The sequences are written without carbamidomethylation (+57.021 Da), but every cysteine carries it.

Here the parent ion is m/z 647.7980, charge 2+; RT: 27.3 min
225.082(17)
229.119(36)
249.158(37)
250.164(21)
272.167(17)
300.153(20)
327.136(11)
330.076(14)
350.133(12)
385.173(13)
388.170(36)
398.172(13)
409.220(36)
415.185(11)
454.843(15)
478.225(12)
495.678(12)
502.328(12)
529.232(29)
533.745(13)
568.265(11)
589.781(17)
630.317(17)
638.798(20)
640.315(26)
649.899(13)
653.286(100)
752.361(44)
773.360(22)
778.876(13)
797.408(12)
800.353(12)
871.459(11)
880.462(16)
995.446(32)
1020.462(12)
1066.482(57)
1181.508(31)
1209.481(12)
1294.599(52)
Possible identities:
* IDADQVEDYAR - confident
Mods: none
Formula: C54H83N15O22
Monoisotopic mass: 1293.5837 Da
Precursor mass error: -1.7 ppm
Bond coverage: 7 of 10
Protein match: Methionine synthase (CCNA_02221, A0A0H3CA50)
Order not fixed by the main ion series: E7-D8, Y9-R11
Peak annotations:
225.082(17) n/a
229.119(36) b2
249.158(37) n/a
250.164(21) n/a
272.167(17) n/a
300.153(20) b3
327.136(11) n/a
330.076(14) n/a
350.133(12) internal DYA
385.173(13) n/a
388.170(36) n/a
398.172(13) n/a
409.220(36) y3
415.185(11) b4
454.843(15) n/a
478.225(12) n/a
495.678(12) n/a
502.328(12) n/a
529.232(29) n/a
533.745(13) y9 2+
568.265(11) n/a
589.781(17) n/a
630.317(17) n/a
638.798(20) p-H2O 2+
640.315(26) n/a
649.899(13) n/a
653.286(100) y5
752.361(44) y6
773.360(22) n/a
778.876(13) n/a
797.408(12) n/a
800.353(12) n/a
871.459(11) n/a
880.462(16) n/a
995.446(32) y8
1020.462(12) n/a
1066.482(57) y9
1181.508(31) y10
1209.481(12) n/a
1294.599(52) p

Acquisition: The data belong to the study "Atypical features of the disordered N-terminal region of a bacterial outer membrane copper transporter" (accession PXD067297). The sample derives from Caulobacter vibrioides NA1000. The sample: strain: NA1000; medium: PYE. Protease: trypsin. The mass spectrometer was timsTOF Pro.